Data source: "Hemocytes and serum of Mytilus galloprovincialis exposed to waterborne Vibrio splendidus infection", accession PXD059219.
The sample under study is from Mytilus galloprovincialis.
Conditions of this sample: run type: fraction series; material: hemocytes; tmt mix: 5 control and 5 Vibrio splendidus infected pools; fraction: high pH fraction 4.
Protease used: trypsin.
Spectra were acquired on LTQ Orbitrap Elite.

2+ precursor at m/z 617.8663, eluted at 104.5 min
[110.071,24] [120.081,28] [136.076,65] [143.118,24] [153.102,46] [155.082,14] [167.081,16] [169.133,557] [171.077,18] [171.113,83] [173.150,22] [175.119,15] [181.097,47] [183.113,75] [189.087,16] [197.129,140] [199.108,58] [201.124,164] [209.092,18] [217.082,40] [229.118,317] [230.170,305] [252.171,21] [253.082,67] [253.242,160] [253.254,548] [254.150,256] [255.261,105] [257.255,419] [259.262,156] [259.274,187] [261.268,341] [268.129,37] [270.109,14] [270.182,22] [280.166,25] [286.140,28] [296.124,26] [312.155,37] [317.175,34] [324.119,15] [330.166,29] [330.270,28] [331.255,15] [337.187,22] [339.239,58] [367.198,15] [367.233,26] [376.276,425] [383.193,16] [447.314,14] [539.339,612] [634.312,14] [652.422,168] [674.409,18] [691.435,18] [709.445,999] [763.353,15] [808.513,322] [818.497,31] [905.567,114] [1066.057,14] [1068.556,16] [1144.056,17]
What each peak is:
* 136.076 = imm(Y)
* 143.118 = int. GL-CO
* 169.133 = int. PV-CO
* 171.113 = int. GL
* 181.097 = int. TP-H2O
* 189.087 = int. DT-CO
* 197.129 = int. PV
* 199.108 = int. TP
* 201.124 = a_2
* 217.082 = int. DT
* 229.118 = b_2
* 230.170 = whole tag
* 254.150 = int. PVG
* 270.182 = int. VGL
* 312.155 = b_3-H2O
* 330.166 = b_3
* 367.233 = int. PVGL
* 376.276 = y_1
* 539.339 = y_2
* 652.422 = y_3
* 691.435 = y_4-H2O
* 709.445 = y_4
* 808.513 = y_5
* 905.567 = y_6
Possible sequences:
* LDTPVGLYK[TMT6plex] 0.98
Modified residues: a TMT 6/10/11-plex tag on K9
Theoretical neutral mass: 1233.7172 Da
Error: +0.7 ppm
Matched intensity: 64%
Bonds covered: 7 of 8
Neutral mass: 1233.718 Da